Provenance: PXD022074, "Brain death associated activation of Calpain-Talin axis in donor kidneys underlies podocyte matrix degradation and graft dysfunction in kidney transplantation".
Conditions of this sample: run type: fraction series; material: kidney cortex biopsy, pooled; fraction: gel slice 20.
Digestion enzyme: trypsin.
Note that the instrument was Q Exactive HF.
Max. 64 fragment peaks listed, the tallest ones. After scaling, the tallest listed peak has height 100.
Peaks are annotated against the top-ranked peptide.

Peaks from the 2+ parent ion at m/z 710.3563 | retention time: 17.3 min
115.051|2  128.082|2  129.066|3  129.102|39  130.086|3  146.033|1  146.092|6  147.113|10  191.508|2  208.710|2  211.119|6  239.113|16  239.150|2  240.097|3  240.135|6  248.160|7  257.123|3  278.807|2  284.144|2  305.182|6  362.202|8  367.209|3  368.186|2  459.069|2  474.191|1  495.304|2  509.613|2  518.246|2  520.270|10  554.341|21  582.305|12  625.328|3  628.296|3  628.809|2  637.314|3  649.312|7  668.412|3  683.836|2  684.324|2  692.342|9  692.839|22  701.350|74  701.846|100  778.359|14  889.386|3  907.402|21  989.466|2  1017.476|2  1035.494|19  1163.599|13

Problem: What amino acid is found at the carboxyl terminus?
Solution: It is lysine (K).

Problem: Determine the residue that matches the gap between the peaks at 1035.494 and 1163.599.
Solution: The gap is 128.105, which matches lysine (K), residue mass 128.095.

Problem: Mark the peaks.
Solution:
147.113	y1 +K
248.160	y2 +T
305.182	y3 +G
362.202	y4 +G
520.270	y6 +SA
649.312	y7 +E
778.359	y8 +E
907.402	y9 +E
1035.494	y10 +K
518.246	y10++
1163.599	y11 +K
582.305	y11++
257.123	b2 +QQ
637.314	b12++
129.102	y1-H2O
130.086	y1-NH3
889.386	y9-H2O
1017.476	y10-H2O
239.113	b2-H2O
240.097	b2-NH3
367.209	b3-H2O
368.186	b3-NH3
495.304	b4-H2O
625.328	b5-NH3
628.296	b12-H2O++
701.350	precursor-H2O++
701.846	precursor-NH3++
115.051	GG internal
129.066	AG internal

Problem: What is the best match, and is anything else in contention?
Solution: QQKKEEESAGGTK
How sure: 99%

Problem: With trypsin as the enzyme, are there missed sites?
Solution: Missed sites: 2, after K3 and K4.